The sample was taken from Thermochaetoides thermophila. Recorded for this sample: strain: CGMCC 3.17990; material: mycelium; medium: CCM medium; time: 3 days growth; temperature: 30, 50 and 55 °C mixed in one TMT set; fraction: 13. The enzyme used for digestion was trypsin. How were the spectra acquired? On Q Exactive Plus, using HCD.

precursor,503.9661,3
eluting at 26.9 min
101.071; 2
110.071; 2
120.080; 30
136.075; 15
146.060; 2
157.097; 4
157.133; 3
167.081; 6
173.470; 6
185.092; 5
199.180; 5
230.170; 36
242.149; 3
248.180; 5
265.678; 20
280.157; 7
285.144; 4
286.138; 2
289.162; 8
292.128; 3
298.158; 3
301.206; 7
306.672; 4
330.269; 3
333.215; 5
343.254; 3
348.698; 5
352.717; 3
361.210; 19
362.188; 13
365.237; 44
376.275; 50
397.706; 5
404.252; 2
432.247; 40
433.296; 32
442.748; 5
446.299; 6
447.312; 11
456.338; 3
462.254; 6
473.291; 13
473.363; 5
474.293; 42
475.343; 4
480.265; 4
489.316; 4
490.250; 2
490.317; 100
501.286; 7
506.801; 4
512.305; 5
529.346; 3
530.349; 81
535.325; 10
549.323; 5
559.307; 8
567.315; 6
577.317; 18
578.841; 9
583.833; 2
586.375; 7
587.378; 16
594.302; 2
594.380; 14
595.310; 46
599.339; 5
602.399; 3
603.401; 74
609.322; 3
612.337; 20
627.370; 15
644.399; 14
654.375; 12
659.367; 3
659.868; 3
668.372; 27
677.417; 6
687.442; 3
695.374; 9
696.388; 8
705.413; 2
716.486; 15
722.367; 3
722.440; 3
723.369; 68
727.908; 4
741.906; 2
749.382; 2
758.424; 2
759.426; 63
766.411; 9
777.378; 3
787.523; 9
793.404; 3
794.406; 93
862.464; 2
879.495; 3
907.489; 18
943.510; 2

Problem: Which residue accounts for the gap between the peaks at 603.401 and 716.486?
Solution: Subtraction gives 113.085, which matches the residue mass of leucine or isoleucine (L/I) (113.084).

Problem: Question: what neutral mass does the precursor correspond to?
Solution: The expression (m/z − 1.00728) × 3 evaluates to 1508.876 Da.

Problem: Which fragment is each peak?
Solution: 101.071 imm(Q) | 136.075 imm(Y) | 230.170 cleaved tag | 292.128 internal YQ | 301.206 b1 | 376.275 y1 | 404.252 a2 | 432.247 b2 | 473.291 y2-NH3 | 490.317 y2 | 567.315 a3 | 586.375 y3-NH3 | 595.310 b3 | 603.401 y3 | 695.374 a4 | 716.486 y4 | 723.369 b4 | 766.411 a5 | 777.378 b5-NH3 | 787.523 y5 | 794.406 b5 | 879.495 a6 | 907.489 b6

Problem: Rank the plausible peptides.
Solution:
1. (+229.16)-AMYQALLNK(+229.16)	99%

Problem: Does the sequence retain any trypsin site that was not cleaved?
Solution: It has none.

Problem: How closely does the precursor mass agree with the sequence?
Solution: The deviation from the calculated m/z of 503.9670 is -1.7 ppm.

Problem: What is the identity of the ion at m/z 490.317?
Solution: The annotation at m/z 490.317 is y2, which stands for the last 2 residues (NK), charge 1+.

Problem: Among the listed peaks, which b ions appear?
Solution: b1, b2, b3, b4, b5 and b6.